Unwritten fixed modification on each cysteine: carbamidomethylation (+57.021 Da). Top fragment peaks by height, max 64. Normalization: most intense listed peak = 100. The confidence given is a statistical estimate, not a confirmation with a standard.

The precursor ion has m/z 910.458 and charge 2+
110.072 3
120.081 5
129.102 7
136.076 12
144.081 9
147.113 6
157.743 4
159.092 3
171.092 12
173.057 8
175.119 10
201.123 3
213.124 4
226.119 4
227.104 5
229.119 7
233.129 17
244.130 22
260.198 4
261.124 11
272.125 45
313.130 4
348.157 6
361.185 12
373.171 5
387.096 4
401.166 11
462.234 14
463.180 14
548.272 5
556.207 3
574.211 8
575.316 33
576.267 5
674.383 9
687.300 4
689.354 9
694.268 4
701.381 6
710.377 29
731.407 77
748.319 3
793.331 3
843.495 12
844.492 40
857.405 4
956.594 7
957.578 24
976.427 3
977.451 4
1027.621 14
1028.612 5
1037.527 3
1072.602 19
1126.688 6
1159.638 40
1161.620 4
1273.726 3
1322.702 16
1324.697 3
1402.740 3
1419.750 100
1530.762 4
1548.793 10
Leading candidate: DGVEPYSDLLGVLTGER (99%)
Chemical formula: C79H126N20O29; Share of listed intensity explained: 78%; Protein: Enteropeptidase (tmprss15, A0AB32TAA8); Taxon: Danio rerio; Precursor neutral mass: 1818.901 Da
Peak labels: {"1419.750": "y13", "731.407": "y7", "272.125": "b3", "1159.638": "y11", "844.492": "y8", "575.316": "y5", "710.377": "y13 2+", "957.578": "y9", "244.130": "a3", "1072.602": "y10", "233.129": "int. PY-CO", "1322.702": "y12", "462.234": "y4", "136.076": "imm. Y", "361.185": "y3", "401.166": "b4", "261.124": "int. PY", "175.119": "y1", "1548.793": "y14", "689.354": "int. PYSDLL", "674.383": "y6", "173.057": "b2", "229.119": "int. VE", "701.381": "y13-H2O 2+", "348.157": "int. PYS", "373.171": "a4", "576.267": "int. PYSDL", "227.104": "int. EP", "976.427": "b9", "748.319": "b7", "201.123": "int. VE-CO", "1402.740": "y13-NH3"}

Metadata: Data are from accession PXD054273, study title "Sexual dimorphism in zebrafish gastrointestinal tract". Species: Danio rerio. Sample details: material: gastrointestinal tract. Protease for the digest: trypsin. For these measurements the instrument was Q Exactive HF and fragmentation was done by HCD.